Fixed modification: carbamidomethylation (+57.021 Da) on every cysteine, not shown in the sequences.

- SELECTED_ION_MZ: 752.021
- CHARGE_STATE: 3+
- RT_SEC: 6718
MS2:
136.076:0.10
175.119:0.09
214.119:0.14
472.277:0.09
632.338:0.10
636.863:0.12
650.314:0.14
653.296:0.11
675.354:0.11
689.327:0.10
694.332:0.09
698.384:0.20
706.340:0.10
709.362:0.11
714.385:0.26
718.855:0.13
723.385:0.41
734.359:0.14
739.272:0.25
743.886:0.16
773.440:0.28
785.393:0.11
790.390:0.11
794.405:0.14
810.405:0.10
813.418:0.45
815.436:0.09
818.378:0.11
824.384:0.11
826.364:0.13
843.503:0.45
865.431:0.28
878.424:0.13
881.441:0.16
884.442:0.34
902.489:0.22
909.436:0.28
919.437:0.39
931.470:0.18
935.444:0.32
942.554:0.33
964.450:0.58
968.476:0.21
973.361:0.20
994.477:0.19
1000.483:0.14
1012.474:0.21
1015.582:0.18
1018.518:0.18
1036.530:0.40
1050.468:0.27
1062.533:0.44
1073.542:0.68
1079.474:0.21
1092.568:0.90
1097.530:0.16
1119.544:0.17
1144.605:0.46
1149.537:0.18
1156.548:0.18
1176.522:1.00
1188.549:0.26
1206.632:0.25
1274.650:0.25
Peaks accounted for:
175.119	y1
675.354	y5
790.390	y6
964.450	y8
1079.474	y9
1176.522	y10
214.119	b2
931.470	b8
1012.474	y17-17^2+
136.076	Imm-Y
Interpretation: VNIVINYDM[Oxidation]PDSSDSYLHR (prob. 90%)
Modified residues: oxidation on M9
Calculated monoisotopic mass: 2253.0372 Da
Explained intensity: 18%
Bond coverage: 8 of 18
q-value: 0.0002
Protein match: RNA helicase (BN1205_037430, B9Q0C6)
Neutral mass: 2253.041 Da

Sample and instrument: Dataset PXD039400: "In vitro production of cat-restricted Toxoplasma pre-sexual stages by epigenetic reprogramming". Species listed for the study: Homo sapiens and Toxoplasma gondii RH. The digestion used trypsin. Acquisition instrument: Q Exactive HF.